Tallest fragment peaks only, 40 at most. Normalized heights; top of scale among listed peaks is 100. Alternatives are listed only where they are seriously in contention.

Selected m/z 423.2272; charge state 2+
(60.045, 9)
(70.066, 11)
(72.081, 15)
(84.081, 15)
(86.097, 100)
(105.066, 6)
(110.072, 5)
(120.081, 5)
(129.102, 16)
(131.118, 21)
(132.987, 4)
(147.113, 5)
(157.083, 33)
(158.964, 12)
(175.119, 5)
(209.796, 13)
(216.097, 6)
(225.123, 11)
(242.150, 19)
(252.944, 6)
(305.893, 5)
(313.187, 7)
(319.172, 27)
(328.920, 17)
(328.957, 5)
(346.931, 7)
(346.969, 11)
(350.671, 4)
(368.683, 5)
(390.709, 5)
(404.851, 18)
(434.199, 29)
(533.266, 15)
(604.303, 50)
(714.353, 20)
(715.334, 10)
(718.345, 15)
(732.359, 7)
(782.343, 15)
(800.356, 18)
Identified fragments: 60.05: imm(S), 72.08: imm(V), 86.10: imm(L/I), 175.12: y1, 225.12: b2-NH3, 242.15: b2, 313.19: b3, 319.17: y3, 434.20: y4, 533.27: y5, 604.30: y6, 714.35: y7-H2O, 715.33: y7-NH3, 732.36: y7
Top candidate: IQAVN(+0.98)GSR (99%)
Modifications: deamidation on N5; Formula: C34H60N12O13; Theoretical neutral mass: 844.4403 Da; Mass error: -0.5 ppm; Share of listed intensity explained: 53%; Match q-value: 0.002; Source protein: Uncharacterized protein (NVIE_029940, A0A060HV30); Residues: 36-43; Protein's organism: Nitrososphaera viennensis; Residues the ladder does not order: G6-S7

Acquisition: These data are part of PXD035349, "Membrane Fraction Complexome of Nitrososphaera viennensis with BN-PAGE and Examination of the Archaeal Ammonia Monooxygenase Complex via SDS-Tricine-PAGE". Organism: Nitrososphaera viennensis EN76. The sample: strain: EN76; material: membrane fraction; medium: freshwater medium with ammonium chloride and pyruvate; setting: continuous bioreactor culture; extract: n-dodecyl-beta-D-maltoside solubilised membrane proteins, gel bands. Digestion: trypsin. The instrument was Q Exactive HF. Peaks come from MaxQuant's processed lists, in which most multiply charged fragments are given as 1+.